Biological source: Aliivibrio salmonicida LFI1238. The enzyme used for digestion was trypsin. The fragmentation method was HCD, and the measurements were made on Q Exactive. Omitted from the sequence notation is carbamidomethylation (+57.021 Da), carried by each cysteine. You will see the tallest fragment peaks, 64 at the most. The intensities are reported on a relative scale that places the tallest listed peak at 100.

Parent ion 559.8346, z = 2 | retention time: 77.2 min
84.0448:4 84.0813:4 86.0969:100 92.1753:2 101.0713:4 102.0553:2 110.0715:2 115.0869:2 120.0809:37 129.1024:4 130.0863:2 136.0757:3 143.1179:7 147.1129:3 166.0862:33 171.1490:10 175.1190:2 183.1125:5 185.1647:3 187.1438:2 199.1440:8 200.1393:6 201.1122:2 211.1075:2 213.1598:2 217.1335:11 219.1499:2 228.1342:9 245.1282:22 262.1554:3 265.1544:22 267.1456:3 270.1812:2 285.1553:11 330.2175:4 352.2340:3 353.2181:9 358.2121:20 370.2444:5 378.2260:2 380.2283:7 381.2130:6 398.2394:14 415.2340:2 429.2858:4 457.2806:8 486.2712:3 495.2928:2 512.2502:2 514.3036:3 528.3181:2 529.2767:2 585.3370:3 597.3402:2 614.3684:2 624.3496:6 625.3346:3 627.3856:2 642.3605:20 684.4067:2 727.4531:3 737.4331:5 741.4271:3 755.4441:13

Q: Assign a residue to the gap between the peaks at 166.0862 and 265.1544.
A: A residue mass of 99.0684, that of valine (V), matches the observed gap of 99.0682.

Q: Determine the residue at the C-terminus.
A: Phenylalanine, F.

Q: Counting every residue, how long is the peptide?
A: Residues: 10.

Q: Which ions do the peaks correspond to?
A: y1 +F 166.0862, y2 +V 265.1544, b2 +QV 228.1342, b3 +G 285.1553, b4 +I 398.2394, b5 +P 495.2928, b6 +F 642.3605, b7 +I 755.4441, b2-NH3 211.1075, b3-H2O 267.1456, b4-H2O 380.2283, b4-NH3 381.2130, b6-H2O 624.3496, b6-NH3 625.3346, b7-H2O 737.4331, a1 101.0713, a2 200.1393, a4 370.2444, a6 614.3684, a7 727.4531, int. VV-CO 171.1490, int. IV-CO 185.1647, int. VV 199.1440, int. IV 213.1598, int. PF-CO 217.1335, int. PF 245.1282, int. VGI 270.1812, int. IPF 358.2121, int. GIPF 415.2340, int. PFIV 457.2806, immonium Q-NH3 84.0448, immonium L/I 86.0969, immonium F 120.0809

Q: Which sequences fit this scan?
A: QVGIPFIVVF (confidence 99%)